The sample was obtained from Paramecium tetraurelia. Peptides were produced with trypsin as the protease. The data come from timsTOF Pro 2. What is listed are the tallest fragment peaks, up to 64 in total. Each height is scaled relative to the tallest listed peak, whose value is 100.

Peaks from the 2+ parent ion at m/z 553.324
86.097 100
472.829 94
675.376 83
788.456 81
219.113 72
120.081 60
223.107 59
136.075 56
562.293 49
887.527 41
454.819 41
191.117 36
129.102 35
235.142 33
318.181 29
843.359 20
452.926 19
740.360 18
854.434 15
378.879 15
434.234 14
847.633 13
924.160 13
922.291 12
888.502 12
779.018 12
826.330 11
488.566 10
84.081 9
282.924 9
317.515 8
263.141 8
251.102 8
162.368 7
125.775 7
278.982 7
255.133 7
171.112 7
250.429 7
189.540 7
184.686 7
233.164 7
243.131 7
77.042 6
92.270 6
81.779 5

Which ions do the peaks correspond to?
434.234 [y4] | 562.293 [y5 +Q] | 675.376 [y6 +L] | 788.456 [y7 +L] | 887.527 [y8 +V] | 219.113 [b2 +FA] | 318.181 [b3 +V] | 191.117 [a2] | 171.112 [int. AV] | 86.097 [Imm-L/I] | 120.081 [Imm-F]

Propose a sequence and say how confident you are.
FAVLLQTGTR
P(correct): 98%

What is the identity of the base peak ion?
Peak at m/z 86.097, assigned Imm-L/I: the immonium ion of leucine or isoleucine.

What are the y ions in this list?
y4, y5, y6, y7 and y8.

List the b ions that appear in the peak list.
b2 and b3.

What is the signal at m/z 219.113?
m/z 219.113 is b2: the first 2 residues (FA), charge 1+.